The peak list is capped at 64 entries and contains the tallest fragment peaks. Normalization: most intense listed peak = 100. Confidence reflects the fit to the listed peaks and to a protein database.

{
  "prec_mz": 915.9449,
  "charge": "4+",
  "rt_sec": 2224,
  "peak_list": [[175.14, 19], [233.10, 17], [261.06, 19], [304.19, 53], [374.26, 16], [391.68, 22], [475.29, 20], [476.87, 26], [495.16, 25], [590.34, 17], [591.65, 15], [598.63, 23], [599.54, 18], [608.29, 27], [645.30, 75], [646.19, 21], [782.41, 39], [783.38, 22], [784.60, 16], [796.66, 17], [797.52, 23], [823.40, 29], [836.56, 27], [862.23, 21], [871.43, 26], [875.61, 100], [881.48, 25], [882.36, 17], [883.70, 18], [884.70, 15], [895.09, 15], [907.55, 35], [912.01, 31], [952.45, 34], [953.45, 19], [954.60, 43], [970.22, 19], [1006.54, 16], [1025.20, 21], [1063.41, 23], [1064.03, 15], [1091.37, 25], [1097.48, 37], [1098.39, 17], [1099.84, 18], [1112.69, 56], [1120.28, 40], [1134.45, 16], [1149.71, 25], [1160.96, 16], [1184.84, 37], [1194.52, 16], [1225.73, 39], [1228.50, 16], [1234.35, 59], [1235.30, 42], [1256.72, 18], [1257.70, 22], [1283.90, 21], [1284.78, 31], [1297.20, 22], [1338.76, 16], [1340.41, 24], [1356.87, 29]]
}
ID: YPLTDGDGYLVVATTRPETMLGDSGVAVHPEDER
ID confidence: very high
Calculated mass: 3659.7414 Da | Precursor mass error: +2.5 ppm | Cleavages seen: 16 of 33 | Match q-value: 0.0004 | Precursor neutral mass: 3659.750 Da | Residues the ladder does not order: Y1-P2, G6-Y9, A13-R16, P17-M20, L21-V26, P30-D32
What each peak is: 645.30 y5, 1234.35 y23²⁺, 304.19 y2, 1120.28 b32³⁺, 782.41 y6, 1184.84 y22²⁺, 952.45 y8, 823.40 y23³⁺, 476.87 y8²⁺, 881.48 y7, 1091.37 b20²⁺, 1340.41 y25²⁺, 783.38 y6 isotope, 391.68 y6²⁺, 1283.90 y24²⁺, 646.19 y5 isotope, 862.23 b16²⁺, 475.29 b4, 970.22 y18²⁺, 175.14 y1, 261.06 b2, 953.45 y8 isotope, 233.10 a2, 590.34 b5, 882.36 y7 isotope, 1134.45 y32³⁺, 374.26 b3, 1194.52 b11

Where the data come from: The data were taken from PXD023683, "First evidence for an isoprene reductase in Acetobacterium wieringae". Proteins were cut into peptides with trypsin. MS instrument: Orbitrap Fusion Lumos | fragmentation: HCD. Fragment masses are of low resolution, good to about 0.5 m/z.